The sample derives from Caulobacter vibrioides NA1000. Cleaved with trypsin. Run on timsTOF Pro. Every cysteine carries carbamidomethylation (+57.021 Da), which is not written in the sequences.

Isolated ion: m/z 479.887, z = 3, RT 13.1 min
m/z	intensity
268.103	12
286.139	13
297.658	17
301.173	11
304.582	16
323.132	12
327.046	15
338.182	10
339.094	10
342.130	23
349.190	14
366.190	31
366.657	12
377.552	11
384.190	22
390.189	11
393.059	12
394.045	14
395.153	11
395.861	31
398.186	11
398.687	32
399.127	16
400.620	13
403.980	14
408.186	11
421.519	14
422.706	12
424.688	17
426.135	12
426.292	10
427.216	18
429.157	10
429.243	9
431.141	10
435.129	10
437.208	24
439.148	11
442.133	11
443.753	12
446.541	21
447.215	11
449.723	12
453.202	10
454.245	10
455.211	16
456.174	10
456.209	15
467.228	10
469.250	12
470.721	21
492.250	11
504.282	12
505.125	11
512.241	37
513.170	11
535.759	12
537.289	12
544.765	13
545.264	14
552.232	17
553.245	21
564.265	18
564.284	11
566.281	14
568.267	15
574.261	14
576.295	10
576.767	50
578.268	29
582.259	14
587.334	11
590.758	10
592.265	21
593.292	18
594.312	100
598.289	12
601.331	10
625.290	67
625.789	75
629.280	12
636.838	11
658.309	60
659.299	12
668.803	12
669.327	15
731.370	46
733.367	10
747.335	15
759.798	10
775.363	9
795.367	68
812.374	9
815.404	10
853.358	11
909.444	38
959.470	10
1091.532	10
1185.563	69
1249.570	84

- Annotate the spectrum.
  y4 454.245 | y6 +GM(ox) 658.309 | y7 +H 795.367 | y7++ 398.186 | y9++ +DI 512.241 | y10++ +E 576.767 | y11 +P 1249.570 | y11++ 625.290 | y12++ +S 668.803 | b3 +TSP 286.139 | y5-CH4SO 537.289 | y6-CH4SO 594.312 | y7-CH4SO 731.370 | y7-CH4SO++ 366.190 | y10-CH4SO++ 544.765 | y11-CH4SO++ 593.292 | b10-H2O++ 552.232 | internal-PED 342.130 | internal-SPED 429.157 | internal-PEDI 455.211 | y10-CH4SO++ M+1 545.264 | y11++ M+1 625.789

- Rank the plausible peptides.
  TSPEDIHGM(ox)HAAR (0.99)

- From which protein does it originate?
  Pyruvate, phosphate dikinase (CCNA_01538, A0A0H3C7L8), residues 451 to 463.

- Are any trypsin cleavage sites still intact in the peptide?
  The peptide contains none.